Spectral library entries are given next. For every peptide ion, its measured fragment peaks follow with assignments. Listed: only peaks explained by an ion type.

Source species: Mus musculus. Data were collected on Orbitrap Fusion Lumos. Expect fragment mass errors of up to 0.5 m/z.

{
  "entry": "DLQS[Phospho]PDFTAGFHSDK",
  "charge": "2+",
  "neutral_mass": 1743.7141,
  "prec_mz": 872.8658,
  "peaks": {"129.13": [658, "y1-H2O"],"147.09": [489, "y1"],"201.13": [999, "a2"],"229.16": [555, "b2"],"245.14": [289, "y2-NH3"],"262.11": [250, "y2"],"339.18": [252, "b3-H2O"],"340.09": [263, "b3-NH3"],"349.19": [418, "y3"],"468.19": [242, "y4-H2O"],"486.25": [731, "y4"],"611.34": [257, "y11^2+"],"615.31": [269, "y5-H2O"],"621.24": [236, "b5"],"638.36": [240, "b6-H3PO4"],"690.45": [421, "y6"],"691.31": [232, "y6 M+1"],"761.38": [443, "y7"],"862.42": [588, "y8"],"863.61": [312, "y8 M+1"],"1009.57": [320, "y9"],"1221.72": [386, "y11"],"1290.67": [259, "y12-H3PO4"]}
}
Confidence in the match: 99%